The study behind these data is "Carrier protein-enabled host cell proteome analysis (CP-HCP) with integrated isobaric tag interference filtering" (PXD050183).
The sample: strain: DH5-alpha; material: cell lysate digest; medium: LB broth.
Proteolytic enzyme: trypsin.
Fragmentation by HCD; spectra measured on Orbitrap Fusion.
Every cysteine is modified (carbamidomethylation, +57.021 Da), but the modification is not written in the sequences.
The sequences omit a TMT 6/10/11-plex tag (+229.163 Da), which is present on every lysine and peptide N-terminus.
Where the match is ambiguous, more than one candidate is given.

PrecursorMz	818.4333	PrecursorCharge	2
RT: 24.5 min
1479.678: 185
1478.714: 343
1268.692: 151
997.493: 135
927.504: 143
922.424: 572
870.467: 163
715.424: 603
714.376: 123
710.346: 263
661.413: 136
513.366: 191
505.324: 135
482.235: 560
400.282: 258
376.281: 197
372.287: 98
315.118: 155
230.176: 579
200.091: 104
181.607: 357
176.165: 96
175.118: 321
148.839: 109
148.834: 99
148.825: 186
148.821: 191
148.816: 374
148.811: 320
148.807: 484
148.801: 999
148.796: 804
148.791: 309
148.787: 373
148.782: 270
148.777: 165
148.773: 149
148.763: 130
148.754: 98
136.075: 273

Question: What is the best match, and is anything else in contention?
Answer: GLISDPDLNGSYR
Chance of being right: 0.99

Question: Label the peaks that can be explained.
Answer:
175.118 y(1)
482.235 y(4)
400.282 b(2)
513.366 b(3)
715.424 b(5)
927.504 b(7)
372.287 a(2)
136.075 immonium Y

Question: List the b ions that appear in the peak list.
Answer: b2, b3, b5 and b7.

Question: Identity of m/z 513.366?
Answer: The peak at m/z 513.366 is b(3): the first 3 residues (GLI), charge 1+.

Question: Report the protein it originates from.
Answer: Phospho-2-dehydro-3-deoxyheptonate aldolase, Trp-sensitive (aroH, Q8X5W4), residues 105 to 117.

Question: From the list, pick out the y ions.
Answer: y1 and y4.